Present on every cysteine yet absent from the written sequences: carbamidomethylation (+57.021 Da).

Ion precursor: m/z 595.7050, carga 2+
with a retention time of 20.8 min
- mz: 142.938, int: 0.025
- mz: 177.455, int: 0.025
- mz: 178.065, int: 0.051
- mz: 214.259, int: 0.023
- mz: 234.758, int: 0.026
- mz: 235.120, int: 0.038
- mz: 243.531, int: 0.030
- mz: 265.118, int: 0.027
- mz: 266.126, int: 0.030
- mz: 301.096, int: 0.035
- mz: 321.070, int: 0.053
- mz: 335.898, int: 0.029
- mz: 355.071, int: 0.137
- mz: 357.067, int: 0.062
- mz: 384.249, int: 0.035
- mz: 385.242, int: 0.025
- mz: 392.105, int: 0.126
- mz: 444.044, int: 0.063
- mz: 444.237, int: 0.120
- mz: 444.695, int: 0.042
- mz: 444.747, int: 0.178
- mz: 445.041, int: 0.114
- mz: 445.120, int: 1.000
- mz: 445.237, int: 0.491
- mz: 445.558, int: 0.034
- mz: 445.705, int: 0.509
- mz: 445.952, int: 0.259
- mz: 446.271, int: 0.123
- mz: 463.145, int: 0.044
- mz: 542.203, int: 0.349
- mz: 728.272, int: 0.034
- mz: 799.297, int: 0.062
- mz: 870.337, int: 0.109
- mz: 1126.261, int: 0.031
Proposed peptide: CCAAADPHEC
Estimated probability: 75%
Observed mass: 1189.395 Da
Peak annotations:
y4: 542.20
b3: 392.11
y8: 870.34
y7: 799.30
b2: 321.07
b4: 463.15
y6: 728.27

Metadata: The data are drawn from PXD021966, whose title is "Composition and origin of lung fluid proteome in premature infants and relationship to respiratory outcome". Sample species: Homo sapiens. Experimental condition: material: tracheal aspirate; clinical group: intubated premature infant with lung injury. The digest was prepared with trypsin. Tandem mass spectra were obtained on Q Exactive by means of HCD fragmentation.